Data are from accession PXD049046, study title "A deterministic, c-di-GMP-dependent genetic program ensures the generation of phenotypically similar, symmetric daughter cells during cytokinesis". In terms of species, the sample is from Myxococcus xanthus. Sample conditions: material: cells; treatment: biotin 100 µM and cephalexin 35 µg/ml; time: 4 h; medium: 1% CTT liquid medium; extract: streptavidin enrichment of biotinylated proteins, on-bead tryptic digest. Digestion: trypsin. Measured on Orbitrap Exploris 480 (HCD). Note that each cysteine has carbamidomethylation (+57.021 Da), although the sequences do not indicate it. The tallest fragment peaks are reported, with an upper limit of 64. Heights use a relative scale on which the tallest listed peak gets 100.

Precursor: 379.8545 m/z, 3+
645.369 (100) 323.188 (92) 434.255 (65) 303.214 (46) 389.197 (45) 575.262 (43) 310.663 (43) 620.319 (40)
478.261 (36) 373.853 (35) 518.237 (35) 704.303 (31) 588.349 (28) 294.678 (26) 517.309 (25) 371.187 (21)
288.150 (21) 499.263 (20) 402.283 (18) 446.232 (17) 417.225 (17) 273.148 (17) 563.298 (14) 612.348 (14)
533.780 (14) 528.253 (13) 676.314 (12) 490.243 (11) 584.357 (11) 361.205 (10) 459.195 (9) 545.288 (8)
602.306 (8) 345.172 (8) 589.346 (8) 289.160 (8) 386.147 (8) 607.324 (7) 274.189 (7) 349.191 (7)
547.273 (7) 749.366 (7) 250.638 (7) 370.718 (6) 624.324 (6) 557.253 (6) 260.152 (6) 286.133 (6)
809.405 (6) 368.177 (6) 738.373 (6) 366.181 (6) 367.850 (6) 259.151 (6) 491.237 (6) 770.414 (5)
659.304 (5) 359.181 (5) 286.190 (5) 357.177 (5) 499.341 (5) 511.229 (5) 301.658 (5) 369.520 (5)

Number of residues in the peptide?
It has 9 residues.

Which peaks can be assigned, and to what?
  434.255 y3
  303.214 y2
  389.197 b3
  575.262 b5
  310.663 y5^2
  620.319 y5
  373.853 parent-18^3
  518.237 b4
  704.303 b6
  371.187 b3-18
  288.150 b2
  417.225 y3-17
  273.148 y4-18^2
  563.298 y4
  676.314 a6
  490.243 a4
  361.205 a3
  545.288 y4-18
  602.306 y5-18
  749.366 y6
  557.253 b5-18
  260.152 a2
  366.181 y6-18^2
  286.190 y2-17
  301.658 y5-18^2

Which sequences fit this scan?
RMTEGEMKR
Confidence in the match: almost certain
Likely interfering peptide: LGADKVR (2+, m/z 379.73): y2 274.189, b4 357.177, y3 402.283, y4 517.309, y5 588.349, y6 645.369